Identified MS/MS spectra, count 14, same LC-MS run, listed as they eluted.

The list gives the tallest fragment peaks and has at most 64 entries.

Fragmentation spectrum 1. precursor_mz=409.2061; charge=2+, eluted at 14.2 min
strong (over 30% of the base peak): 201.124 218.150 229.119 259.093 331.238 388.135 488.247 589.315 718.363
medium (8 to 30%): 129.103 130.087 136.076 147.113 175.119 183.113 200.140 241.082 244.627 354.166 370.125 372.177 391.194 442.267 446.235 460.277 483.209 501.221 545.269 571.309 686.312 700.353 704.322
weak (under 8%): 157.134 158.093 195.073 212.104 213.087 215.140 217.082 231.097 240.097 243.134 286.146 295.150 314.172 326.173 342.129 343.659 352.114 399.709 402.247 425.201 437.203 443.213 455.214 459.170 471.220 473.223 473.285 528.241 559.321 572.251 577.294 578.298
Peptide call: LDTPSER 0.85 or other 0.15
Backbone bonds with an ion: 5 of 6; Order taken from the database: S5-E6
Explained peaks: 158.093 = y1-NH3 | 175.119 = y1 | 201.124 = a2 | 229.119 = b2 | 244.627 = y4^2 | 295.150 = y5^2 | 343.659 = y6-H2O^2 | 391.194 = y3 | 471.220 = y4-NH3 | 488.247 = y4 | 686.312 = y6-H2O | 704.322 = y6

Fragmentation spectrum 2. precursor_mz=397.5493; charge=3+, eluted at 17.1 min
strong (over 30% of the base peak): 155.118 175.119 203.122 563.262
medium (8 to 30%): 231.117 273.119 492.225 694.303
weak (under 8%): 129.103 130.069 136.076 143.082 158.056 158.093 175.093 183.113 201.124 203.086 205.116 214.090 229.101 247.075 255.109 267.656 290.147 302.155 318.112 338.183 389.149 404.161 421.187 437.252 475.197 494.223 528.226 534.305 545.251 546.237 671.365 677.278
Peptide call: KDIYHPVYR 0.90
Backbone bonds with an ion: 5 of 8; Order taken from the database: K1-Y4
Explained peaks: 136.076 = imm Y | 158.093 = y1-NH3 | 175.119 = y1 | 267.656 = y4^2 | 338.183 = y2 | 437.252 = y3 | 534.305 = y4 | 671.365 = y5
Probable second peptide in the scan: VMAAMDR/2 at m/z 397.19, with 231.117 = b2 | 290.147 = y2 | 302.155 = b3 | 421.187 = y3 | 492.225 = y4 | 563.262 = y5 | 694.303 = y6

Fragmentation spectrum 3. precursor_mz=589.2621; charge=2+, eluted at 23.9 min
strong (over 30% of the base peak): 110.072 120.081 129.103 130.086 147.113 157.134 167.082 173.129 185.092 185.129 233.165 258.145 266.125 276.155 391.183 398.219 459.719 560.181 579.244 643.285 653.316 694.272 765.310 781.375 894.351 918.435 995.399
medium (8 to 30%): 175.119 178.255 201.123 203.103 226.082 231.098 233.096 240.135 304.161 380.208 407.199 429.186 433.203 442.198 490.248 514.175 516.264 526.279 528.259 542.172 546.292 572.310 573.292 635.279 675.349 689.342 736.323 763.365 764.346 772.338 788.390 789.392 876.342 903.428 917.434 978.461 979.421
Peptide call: EMENQLEER 0.90
Backbone bonds with an ion: 6 of 8; Order taken from the database: E1-M2, N4-Q5
Explained peaks: 175.119 = y1 | 233.096 = a2 | 304.161 = y2 | 433.203 = y3 | 546.292 = y4 | 788.390 = y6 | 917.434 = y7
Probable second peptide in the scan: FLHQYVDEK/2 at m/z 589.80, with 147.113 = y1 | 276.155 = y2 | 391.183 = y3 | 398.219 = b3 | 490.248 = y4 | 526.279 = b4 | 653.316 = y5 | 689.342 = b5 | 781.375 = y6 | 918.435 = y7

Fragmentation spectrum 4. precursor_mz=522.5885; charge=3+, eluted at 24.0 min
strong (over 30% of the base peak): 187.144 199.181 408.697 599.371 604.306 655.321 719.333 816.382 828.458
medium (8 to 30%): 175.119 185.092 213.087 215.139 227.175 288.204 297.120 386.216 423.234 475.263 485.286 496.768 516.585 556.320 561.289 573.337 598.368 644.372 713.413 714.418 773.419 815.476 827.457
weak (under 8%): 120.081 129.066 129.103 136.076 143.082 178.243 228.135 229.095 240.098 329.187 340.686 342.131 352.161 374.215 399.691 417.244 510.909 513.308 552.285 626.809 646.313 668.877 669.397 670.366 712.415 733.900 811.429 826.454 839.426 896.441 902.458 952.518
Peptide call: QQGMEFGTTTGRPR 0.99
Backbone bonds with an ion: 6 of 13; Order taken from the database: G7-P13
Explained peaks: 120.081 = imm F | 175.119 = y1 | 240.098 = b2-NH3 | 297.120 = b3-NH3 | 423.234 = y8^2 | 496.768 = y9^2 | 516.585 = parent-H2O^3 | 552.285 = y10-H2O^2 | 561.289 = y10^2 | 626.809 = y11^2 | 646.313 = y12-H2O^2 | 655.321 = y12^2 | 670.366 = y6-NH3 | 827.457 = y8-H2O
Probable second peptide in the scan: AAEEAGVEIR/2 at m/z 522.77, with 143.082 = b2 | 288.204 = y2 | 417.244 = y3 | 573.337 = y5 | 644.372 = y6 | 773.419 = y7 | 902.458 = y8

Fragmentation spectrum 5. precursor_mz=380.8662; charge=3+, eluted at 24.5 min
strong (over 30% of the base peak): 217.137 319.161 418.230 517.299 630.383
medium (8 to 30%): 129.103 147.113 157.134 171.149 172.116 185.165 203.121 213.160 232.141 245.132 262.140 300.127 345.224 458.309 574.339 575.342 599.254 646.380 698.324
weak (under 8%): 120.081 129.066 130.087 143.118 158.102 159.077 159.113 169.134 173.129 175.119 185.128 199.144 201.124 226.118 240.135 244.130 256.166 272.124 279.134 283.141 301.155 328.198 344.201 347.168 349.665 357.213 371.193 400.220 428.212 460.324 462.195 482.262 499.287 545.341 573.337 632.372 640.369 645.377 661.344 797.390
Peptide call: MVIVVHDDGR 0.90
Backbone bonds with an ion: 7 of 9; Order taken from the database: M1-I3
Explained peaks: 175.119 = y1 | 203.121 = a2 | 232.141 = y2 | 300.127 = y5^2 | 344.201 = b3 | 347.168 = y3 | 349.665 = y6^2 | 462.195 = y4 | 599.254 = y5 | 698.324 = y6 | 797.390 = y7

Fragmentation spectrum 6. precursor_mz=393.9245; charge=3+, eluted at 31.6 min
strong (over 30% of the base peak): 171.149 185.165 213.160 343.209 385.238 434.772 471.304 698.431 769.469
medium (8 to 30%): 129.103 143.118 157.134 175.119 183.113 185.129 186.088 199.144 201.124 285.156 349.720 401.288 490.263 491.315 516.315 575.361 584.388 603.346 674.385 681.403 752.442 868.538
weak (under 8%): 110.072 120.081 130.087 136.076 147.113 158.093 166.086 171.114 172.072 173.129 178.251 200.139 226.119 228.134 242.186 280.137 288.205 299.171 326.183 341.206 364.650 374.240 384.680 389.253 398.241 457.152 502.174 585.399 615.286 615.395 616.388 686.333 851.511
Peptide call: VVIVANLKPAR 0.99
Backbone bonds with an ion: 8 of 10; Protein: Methionine--tRNA ligase (metG, Q2RMF2); Order taken from the database: P9-A10
Explained peaks: 143.118 = int. VA-CO | 158.093 = y1-NH3 | 171.114 = int. VA | 171.149 = a2 | 175.119 = y1 | 185.165 = int. VI-CO | 186.088 = int. AN | 199.144 = b2 | 200.139 = int. NL-CO | 213.160 = int. VI | 228.134 = int. NL | 242.186 = int. LK | 285.156 = int. VAN | 299.171 = int. ANL | 326.183 = y3-NH3 | 341.206 = y6-NH3^2 | 343.209 = y3 | 349.720 = y6^2 | 385.238 = y7^2 | 398.241 = int. IVAN | 434.772 = y8^2 | 471.304 = y4 | 491.315 = y9^2 | 584.388 = y5 | 681.403 = y6-NH3 | 698.431 = y6 | 752.442 = y7-NH3 | 769.469 = y7 | 851.511 = y8-NH3 | 868.538 = y8

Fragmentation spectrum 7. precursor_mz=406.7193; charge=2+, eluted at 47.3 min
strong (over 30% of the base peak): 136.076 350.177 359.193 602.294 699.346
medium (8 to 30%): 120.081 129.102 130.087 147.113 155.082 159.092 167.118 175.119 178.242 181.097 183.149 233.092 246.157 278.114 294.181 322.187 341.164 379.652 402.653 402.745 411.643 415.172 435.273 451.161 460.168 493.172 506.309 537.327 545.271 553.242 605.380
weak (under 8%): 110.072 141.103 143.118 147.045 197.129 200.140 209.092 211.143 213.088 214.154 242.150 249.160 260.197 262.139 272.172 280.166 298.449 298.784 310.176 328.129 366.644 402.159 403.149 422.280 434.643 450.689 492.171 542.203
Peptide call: LPGWPDK 0.99
Backbone bonds with an ion: 6 of 6; Order taken from the database: none
Explained peaks: 129.102 = y1-H2O | 130.087 = y1-NH3 | 147.113 = y1 | 159.092 = imm W | 183.149 = a2 | 211.143 = b2 | 262.139 = y2 | 341.164 = int. PGW | 350.177 = y6^2 | 359.193 = y3 | 545.271 = y4 | 553.242 = int. PGWPD | 602.294 = y5 | 699.346 = y6

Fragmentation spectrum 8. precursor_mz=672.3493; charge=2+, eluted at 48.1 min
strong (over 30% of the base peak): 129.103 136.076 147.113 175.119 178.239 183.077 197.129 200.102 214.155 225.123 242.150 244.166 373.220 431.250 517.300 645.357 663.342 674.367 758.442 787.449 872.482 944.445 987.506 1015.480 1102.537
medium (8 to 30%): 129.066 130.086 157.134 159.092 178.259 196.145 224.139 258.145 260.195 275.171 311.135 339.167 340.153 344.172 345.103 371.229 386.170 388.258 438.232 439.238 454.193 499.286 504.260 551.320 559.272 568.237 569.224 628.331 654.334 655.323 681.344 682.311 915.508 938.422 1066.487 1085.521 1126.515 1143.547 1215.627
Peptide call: QLDDNLQEQLK 0.90
Backbone bonds with an ion: 10 of 10; Order taken from the database: none
Explained peaks: 129.103 = y1-H2O | 130.086 = y1-NH3 | 147.113 = y1 | 214.155 = a2 | 224.139 = b2-H2O | 225.123 = b2-NH3 | 242.150 = b2 | 260.195 = y2 | 339.167 = b3-H2O | 340.153 = b3-NH3 | 345.103 = int. DDN | 371.229 = y3-NH3 | 386.170 = int. QEQ | 388.258 = y3 | 454.193 = b4-H2O | 499.286 = y4-H2O | 517.300 = y4 | 568.237 = b5-H2O | 569.224 = b5-NH3 | 628.331 = y5-NH3 | 645.357 = y5 | 663.342 = parent-H2O^2 | 682.311 = b6-NH3 | 758.442 = y6 | 872.482 = y7 | 938.422 = b8-H2O | 987.506 = y8 | 1066.487 = b9-H2O | 1085.521 = y9-NH3 | 1102.537 = y9 | 1215.627 = y10

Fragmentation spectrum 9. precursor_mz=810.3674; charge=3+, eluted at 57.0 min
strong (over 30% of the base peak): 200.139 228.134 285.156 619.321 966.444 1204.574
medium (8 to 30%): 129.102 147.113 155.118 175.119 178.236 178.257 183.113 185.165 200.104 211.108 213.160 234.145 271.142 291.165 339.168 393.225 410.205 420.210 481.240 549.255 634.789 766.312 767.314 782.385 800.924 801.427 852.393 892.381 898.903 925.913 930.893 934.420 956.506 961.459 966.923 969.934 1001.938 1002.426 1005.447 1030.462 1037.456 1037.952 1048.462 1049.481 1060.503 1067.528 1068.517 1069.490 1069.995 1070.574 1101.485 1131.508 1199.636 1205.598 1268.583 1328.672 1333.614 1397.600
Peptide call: NLGAAAAGENYEHTTM[Oxidation]YPEFAR 0.99
Backbone bonds with an ion: 13 of 21; Order taken from the database: N1-L2, G8-Y11, T15-M16, P18-E19, F20-A21
Explained peaks: 175.119 = y1 | 200.104 = int. GAA | 200.139 = a2 | 211.108 = b2-NH3 | 228.134 = b2 | 271.142 = int. GAAA | 285.156 = b3 | 339.168 = b4-NH3 | 393.225 = y3 | 410.205 = b5-NH3 | 481.240 = b6-NH3 | 619.321 = y5 | 634.789 = y10^2 | 782.385 = y6 | 852.393 = b10-NH3 | 898.903 = y15-CH4SO^2 | 930.893 = y15^2 | 969.934 = y17-CH4SO^2 | 1001.938 = y17^2 | 1030.462 = y8 | 1037.456 = y18^2 | 1037.952 = y18^2+i | 1069.490 = y20-CH4SO^2 | 1069.995 = y20-CH4SO^2+i | 1101.485 = y20^2 | 1131.508 = y9 | 1204.574 = y10-CH4SO | 1268.583 = y10 | 1333.614 = y11-CH4SO | 1397.600 = y11

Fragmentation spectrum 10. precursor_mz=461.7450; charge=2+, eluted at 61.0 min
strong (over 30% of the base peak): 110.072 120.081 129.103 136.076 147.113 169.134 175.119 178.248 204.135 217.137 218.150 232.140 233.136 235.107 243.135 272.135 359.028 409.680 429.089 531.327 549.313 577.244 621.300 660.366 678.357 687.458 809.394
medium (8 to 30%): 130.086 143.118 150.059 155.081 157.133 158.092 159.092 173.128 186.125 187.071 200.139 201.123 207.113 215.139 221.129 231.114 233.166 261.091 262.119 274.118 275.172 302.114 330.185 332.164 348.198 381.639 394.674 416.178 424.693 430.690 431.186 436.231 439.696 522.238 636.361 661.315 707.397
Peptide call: LMEIFNR 0.98
Backbone bonds with an ion: 5 of 6; Order taken from the database: F5-N6
Explained peaks: 120.081 = imm F | 158.092 = y1-NH3 | 175.119 = y1 | 217.137 = a2 | 272.135 = y2-NH3 | 436.231 = y3 | 549.313 = y4 | 678.357 = y5 | 809.394 = y6

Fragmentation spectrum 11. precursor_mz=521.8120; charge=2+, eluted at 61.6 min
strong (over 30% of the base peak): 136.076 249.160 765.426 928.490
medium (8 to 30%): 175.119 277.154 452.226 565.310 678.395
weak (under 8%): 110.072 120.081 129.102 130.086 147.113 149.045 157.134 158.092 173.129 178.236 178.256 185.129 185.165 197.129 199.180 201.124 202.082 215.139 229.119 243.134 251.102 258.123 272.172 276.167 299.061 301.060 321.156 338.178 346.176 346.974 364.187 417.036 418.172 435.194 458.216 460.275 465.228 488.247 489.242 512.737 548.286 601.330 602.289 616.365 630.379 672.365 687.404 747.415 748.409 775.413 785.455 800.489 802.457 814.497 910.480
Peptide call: EILAGVLAEK 0.90
Backbone bonds with an ion: 5 of 9; Order taken from the database: E1-I2, G5-V6, L7-E9
Explained peaks: 129.102 = y1-H2O | 130.086 = y1-NH3 | 147.113 = y1 | 215.139 = a2 | 243.134 = b2 | 460.275 = y4 | 616.365 = y6 | 687.404 = y7 | 800.489 = y8
Probable second peptide in the scan: IYSLINYR/2 at m/z 521.29, with 175.119 = y1 | 277.154 = b2 | 364.187 = b3 | 452.226 = y3 | 565.310 = y4 | 678.395 = y5 | 765.426 = y6 | 928.490 = y7

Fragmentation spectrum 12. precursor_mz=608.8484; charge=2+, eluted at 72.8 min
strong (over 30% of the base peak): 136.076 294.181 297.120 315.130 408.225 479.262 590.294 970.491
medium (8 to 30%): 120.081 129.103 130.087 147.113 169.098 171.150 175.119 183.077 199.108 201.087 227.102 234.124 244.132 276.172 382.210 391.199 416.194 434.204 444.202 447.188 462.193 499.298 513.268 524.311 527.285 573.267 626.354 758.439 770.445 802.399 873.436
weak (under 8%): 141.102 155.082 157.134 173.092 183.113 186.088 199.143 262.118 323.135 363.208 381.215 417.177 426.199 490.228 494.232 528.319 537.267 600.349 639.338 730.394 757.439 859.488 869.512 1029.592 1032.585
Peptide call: ALYVEILGNPK 0.90
Backbone bonds with an ion: 6 of 10; Order taken from the database: A1-L2, E5-I6, L7-G8, N9-P10
Explained peaks: 129.103 = y1-H2O | 130.087 = y1-NH3 | 136.076 = imm Y | 147.113 = y1 | 157.134 = a2 | 528.319 = y5 | 600.349 = parent-NH3^2 | 770.445 = y7 | 859.488 = b8 | 869.512 = y8 | 1032.585 = y9

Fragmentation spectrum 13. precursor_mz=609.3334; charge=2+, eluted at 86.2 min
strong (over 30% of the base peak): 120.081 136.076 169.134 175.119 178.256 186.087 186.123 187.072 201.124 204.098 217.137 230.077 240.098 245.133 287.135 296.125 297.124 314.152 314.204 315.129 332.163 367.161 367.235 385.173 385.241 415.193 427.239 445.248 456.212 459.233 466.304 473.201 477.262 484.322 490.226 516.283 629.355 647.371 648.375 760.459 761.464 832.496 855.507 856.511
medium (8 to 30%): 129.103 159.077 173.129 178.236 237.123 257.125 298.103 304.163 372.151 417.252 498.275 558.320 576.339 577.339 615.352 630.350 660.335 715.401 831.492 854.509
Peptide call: IMSLIAVTGQQG 0.99
Backbone bonds with an ion: 6 of 11; Protein: Cytidylate kinase (cmk, Q2RIU5); Order taken from the database: I1-M2, A6-V7, T8-Q10, Q11-G12
Explained peaks: 186.087 = y2-H2O | 187.072 = y2-NH3 | 204.098 = y2 | 217.137 = a2 | 245.133 = b2 | 287.135 = int. TGQ | 314.152 = b3-H2O | 315.129 = y3-NH3 | 332.163 = b3 | 372.151 = y4-NH3 | 415.193 = int. TGQQ | 417.252 = a4 | 427.239 = b4-H2O | 445.248 = b4 | 473.201 = y5-NH3 | 490.226 = y5 | 660.335 = y7

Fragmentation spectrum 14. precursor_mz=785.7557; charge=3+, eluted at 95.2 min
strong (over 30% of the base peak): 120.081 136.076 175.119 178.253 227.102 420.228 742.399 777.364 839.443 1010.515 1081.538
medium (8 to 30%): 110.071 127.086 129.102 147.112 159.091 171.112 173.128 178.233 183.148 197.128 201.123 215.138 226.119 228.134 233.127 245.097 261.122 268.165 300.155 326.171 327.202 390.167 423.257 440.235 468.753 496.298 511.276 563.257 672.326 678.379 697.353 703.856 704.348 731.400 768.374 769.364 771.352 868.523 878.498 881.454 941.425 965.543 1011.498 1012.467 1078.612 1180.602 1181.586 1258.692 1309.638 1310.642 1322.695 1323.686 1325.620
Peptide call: LPTTSIEPPPPM[Oxidation]ISGIDVAYLK 0.90
Backbone bonds with an ion: 8 of 21; Order taken from the database: L1-E7, P11-M12, G15-A19, Y20-L21
Explained peaks: 129.102 = y1-H2O | 136.076 = imm Y | 147.112 = y1 | 183.148 = a2 | 300.155 = int. PTT | 423.257 = y3 | 742.399 = b7 | 839.443 = b8 | 878.498 = y8 | 965.543 = y9 | 1078.612 = y10 | 1322.695 = y12

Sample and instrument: Sample source (organism): Moorella thermoacetica ATCC 39073. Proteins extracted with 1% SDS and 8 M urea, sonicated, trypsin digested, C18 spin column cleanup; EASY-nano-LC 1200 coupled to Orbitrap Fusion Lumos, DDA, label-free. Sample conditions: strain: ATCC 39073. The protein sample was treated with trypsin for digestion. Recorded with HCD fragmentation (instrument: Orbitrap Fusion Lumos).